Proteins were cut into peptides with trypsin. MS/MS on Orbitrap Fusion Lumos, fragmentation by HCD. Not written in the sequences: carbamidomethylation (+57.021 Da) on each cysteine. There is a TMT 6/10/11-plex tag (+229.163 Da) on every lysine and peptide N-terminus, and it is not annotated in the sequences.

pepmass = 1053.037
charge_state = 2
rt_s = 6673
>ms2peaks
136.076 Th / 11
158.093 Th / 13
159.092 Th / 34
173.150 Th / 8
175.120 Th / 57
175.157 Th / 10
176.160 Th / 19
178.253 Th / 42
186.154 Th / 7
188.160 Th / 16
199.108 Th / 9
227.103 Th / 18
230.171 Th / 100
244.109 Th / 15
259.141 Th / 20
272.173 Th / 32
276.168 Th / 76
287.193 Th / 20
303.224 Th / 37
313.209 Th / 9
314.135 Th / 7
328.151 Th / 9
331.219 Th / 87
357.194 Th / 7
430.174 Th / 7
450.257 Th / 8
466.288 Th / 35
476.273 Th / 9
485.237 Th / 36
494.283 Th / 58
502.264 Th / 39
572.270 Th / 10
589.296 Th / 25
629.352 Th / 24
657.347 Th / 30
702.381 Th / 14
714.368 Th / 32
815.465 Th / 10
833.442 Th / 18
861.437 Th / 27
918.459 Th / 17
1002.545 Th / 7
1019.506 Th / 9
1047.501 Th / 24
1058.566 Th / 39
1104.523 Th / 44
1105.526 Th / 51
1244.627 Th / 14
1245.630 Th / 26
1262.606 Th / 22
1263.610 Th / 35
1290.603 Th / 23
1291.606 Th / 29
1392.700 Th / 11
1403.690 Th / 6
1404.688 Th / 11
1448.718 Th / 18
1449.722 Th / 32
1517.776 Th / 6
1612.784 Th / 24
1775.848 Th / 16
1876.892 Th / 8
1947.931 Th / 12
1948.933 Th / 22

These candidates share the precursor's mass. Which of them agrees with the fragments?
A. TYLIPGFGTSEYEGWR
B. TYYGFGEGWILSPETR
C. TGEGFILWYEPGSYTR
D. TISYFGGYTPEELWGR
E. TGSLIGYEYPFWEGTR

B.

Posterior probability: 99%
Annotation:
ion	m/z
cleaved tag	230.171
b1	331.219
y2	276.168
b2	494.283
y1	175.120
b8 isotope	1105.526
b8	1104.523
y4	502.264
y9	1058.566
a1	303.224
y4-17	485.237
a2	466.288
imm. W	159.092
b4	714.368
b3	657.347
b9 isotope	1291.606
b5	861.437
y5	589.296
b7	1047.501
a3	629.352
b9	1290.603
a9	1262.606
y2-17	259.141
internal-PE	227.103
a5	833.442
y13	1448.718
b6	918.459
internal-GW	244.109
y6	702.381
y11	1244.627
y1-17	158.093
imm. Y	136.076
y5-17	572.270
y7	815.465
a7	1019.506
internal-PET	328.151
b2-18	476.273
internal-PE-28	199.108
internal-GWI	357.194
internal-SPE	314.135
internal-GEGW	430.174
b10	1403.690